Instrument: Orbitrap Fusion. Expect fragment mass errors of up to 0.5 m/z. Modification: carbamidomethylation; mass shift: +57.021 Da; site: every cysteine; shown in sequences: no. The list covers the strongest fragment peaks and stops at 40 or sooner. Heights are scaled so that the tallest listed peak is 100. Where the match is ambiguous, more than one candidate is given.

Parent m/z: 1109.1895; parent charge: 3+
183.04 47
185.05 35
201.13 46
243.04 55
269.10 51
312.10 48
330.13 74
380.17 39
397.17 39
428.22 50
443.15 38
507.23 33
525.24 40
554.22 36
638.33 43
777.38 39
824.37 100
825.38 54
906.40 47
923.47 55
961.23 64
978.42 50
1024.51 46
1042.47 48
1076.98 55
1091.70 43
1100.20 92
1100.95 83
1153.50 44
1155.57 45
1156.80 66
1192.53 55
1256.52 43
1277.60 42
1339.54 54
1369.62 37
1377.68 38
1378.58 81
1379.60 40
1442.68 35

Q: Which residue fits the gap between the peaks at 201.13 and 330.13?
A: Observed difference: 129.00. Matching residue: glutamate (E). Residue mass: 129.04.

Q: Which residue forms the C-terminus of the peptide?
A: It is lysine (K).

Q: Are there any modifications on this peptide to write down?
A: Yes. The peptide carries the following: a heavy SILAC label on K15 and a heavy SILAC label on K31.

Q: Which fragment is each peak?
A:
mz,ion
824.37,y7+
1100.20,y20++
330.13,b3+
1156.80,y21++
961.23,y18++
1192.53,y22++
923.47,y8+
825.38,y7+ iso1
1339.54,y12+
269.10,y2+
1042.47,y29+++
312.10,b3-H2O+
183.04,b2-H2O+
201.13,b2+
1153.50,y10+
638.33,y5+
1277.60,y24++
525.24,y4+
397.17,y3+
443.15,b4+
1377.68,y26++
554.22,b5-H2O+
507.23,y4-H2O+

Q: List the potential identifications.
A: EAELENSGLALYDGK[Label:13C(6)15N(2)]DGTDGETEVGEIQQNK[Label:13C(6)15N(2)], 0.99

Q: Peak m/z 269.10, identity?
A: mz=269.10; ion=y2+; description=the last 2 residues (NK), charge 1+

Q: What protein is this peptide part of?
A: Zinc finger CCHC domain-containing protein 8 (ZCCHC8, Q6NZY4), residues 325 to 355.

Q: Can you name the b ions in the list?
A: b2, b3 and b4.

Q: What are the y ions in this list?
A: y2, y3, y4, y5, y7, y8, y10, y12, y18, y20, y21, y22, y24, y26 and y29.